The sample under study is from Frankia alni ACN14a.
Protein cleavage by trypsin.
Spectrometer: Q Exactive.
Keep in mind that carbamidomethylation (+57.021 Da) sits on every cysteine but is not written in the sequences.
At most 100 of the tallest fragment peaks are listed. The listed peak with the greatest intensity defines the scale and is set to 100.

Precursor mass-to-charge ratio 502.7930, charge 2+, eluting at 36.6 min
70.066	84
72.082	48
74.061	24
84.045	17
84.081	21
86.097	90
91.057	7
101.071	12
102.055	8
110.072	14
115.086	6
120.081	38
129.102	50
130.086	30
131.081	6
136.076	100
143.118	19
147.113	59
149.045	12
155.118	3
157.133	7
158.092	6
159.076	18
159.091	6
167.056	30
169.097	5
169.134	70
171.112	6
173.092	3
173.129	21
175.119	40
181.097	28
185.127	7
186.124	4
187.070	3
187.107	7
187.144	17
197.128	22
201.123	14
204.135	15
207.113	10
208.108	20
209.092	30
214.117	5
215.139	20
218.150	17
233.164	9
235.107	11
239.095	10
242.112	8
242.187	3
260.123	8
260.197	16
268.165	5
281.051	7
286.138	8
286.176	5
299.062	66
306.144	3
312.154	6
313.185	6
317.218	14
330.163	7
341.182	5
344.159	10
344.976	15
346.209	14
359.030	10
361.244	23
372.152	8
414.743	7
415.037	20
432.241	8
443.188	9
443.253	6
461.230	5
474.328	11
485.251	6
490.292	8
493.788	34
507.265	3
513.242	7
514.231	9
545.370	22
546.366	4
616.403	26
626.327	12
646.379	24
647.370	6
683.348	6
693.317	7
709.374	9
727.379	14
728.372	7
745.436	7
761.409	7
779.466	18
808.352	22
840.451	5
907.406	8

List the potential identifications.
{"QPYAAITLK": "almost certain"}

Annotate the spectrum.
y1 147.113; y2 260.197; y3 361.244; y4 474.328; y5 545.370; y6 616.403; y7 779.466; y1-H2O 129.102; y1-NH3 130.086; y2-H2O 242.187; b2-H2O 208.108; b2-NH3 209.092; b3-NH3 372.152; b4-NH3 443.188; b5-H2O 513.242; b5-NH3 514.231; b6-H2O 626.327; b7-H2O 727.379; a1 101.071; prec-H2O^2 493.788; internal AIT-H2O 268.165; internal AIT 286.176; internal YAA 306.144; Imm-P 70.066; Imm-T 74.061; Imm-Q-NH3 84.045; Imm-K-NH3 84.081; Imm-L/I 86.097; Imm-Y 136.076

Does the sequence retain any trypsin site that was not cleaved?
The peptide contains none.